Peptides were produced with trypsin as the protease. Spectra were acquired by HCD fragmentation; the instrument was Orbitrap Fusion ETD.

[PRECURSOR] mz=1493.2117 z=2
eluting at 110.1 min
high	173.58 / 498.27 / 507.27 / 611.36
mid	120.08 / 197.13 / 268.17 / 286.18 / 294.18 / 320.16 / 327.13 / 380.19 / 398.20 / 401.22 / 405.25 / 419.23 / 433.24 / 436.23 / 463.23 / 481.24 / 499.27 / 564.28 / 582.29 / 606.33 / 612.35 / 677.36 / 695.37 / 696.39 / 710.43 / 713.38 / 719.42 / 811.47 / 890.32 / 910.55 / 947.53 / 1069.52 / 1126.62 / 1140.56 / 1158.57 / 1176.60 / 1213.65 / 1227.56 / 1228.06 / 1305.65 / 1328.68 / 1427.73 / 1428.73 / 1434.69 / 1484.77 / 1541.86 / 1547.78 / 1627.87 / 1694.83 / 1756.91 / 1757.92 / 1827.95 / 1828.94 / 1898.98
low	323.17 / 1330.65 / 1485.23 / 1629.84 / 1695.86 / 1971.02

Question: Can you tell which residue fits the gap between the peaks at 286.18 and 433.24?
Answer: Taking the difference yields 147.06, in agreement with phenylalanine (F), residue mass 147.07.

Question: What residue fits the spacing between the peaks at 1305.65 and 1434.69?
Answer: Delta = 129.04; match: glutamate (E) (residue mass 129.04).

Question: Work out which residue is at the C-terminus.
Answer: Arginine (R).

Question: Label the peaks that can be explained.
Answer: 120.08 imm F; 197.13 b2-H2O; 268.17 b3-H2O; 286.18 b3; 320.16 internal TAF; 327.13 internal PND; 405.25 a4; 419.23 internal TAFV; 433.24 b4; 436.23 y4; 507.27 y5; 606.33 y6; 611.36 b6-H2O; 719.42 y7; 947.53 y9; 1176.60 y11; 1227.56 y22 2+; 1228.06 y22 2+ isotope; 1305.65 y12; 1434.69 y13; 1547.78 y14; 1694.83 y15

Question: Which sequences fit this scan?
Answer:
1. ITAFVPNDGC[Methylthio]LNFIEENDEVLVAGFGR - confident
Another precursor seems to contribute: TGPAATTLSDTAAAESLVDSSEVTVIGFFK, 2+, precursor 1493.25. Ions: 294.18 y2; 398.20 b5; 498.27 y4; 713.38 b8; 811.47 y7; 910.55 y8; 1126.62 y10; 1158.57 b13; 1213.65 y11; 1328.68 y12; 1756.91 y16; 1827.95 y17; 1898.98 y18